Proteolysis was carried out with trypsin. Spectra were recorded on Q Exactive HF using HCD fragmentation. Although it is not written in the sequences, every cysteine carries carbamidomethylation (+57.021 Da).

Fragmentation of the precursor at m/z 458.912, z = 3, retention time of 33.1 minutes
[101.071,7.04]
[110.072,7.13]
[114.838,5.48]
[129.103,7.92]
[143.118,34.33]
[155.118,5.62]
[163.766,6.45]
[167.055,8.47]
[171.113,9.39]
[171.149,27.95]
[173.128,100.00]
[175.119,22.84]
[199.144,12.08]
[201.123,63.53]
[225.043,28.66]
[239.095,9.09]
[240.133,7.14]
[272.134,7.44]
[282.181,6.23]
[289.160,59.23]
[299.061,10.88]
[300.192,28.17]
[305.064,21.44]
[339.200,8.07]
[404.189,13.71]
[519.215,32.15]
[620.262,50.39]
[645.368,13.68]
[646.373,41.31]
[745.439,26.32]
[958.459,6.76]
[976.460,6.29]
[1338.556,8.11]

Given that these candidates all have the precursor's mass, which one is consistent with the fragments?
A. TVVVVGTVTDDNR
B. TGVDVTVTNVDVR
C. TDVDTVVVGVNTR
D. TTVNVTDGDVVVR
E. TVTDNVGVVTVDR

Candidate A. The b and y ions that match come to 8 for A, 1 for B, 2 for C, 1 for D and 2 for E.

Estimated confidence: 99%
Peaks accounted for: 175.119: y(1), 289.160: y(2), 404.189: y(3), 519.215: y(4), 620.262: y(5), 976.460: y(9), 201.123: b(2), 300.192: b(3), 272.134: y(2)-NH3, 958.459: y(9)-H2O, 282.181: b(3)-H2O, 173.128: a(2), 171.149: VV-CO internal, 199.144: VV internal